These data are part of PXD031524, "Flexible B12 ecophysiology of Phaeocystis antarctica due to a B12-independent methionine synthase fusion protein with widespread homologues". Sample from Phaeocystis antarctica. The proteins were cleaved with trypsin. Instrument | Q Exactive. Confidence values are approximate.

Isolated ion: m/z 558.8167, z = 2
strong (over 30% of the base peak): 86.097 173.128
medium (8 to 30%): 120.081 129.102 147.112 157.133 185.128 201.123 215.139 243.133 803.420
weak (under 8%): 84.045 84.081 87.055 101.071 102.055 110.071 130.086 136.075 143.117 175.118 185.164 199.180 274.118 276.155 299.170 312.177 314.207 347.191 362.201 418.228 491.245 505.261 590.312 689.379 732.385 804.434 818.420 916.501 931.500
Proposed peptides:
1) SLIANLSAAEK (secure, 99%)
Modifications: none; Monoisotopic mass: 1115.6186 Da; Precursor error: +0.2 ppm; Bond coverage: 8 of 10; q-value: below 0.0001; Protein match: Adenosine kinase (PANT1444_LOCUS18056, A0A7S0HYE6); Location: 109-119; Protein's organism: Phaeocystis antarctica; Observed mass: 1115.619 Da; Stretches of unproven order: S1-L2, N5-L6
Assignments: 84.045: imm E-18, 84.081: imm K-17, 86.097: imm L/I, 87.055: imm N, 102.055: imm E, 129.102: y1-18, 130.086: y1-17, 147.112: y1, 157.133: int. IA-28, 173.128: a2, 185.128: int. IA, 201.123: b2, 276.155: y2, 299.170: int. IAN, 314.207: b3, 347.191: y3, 418.228: y4, 505.261: y5, 732.385: y7, 803.420: y8, 916.501: y9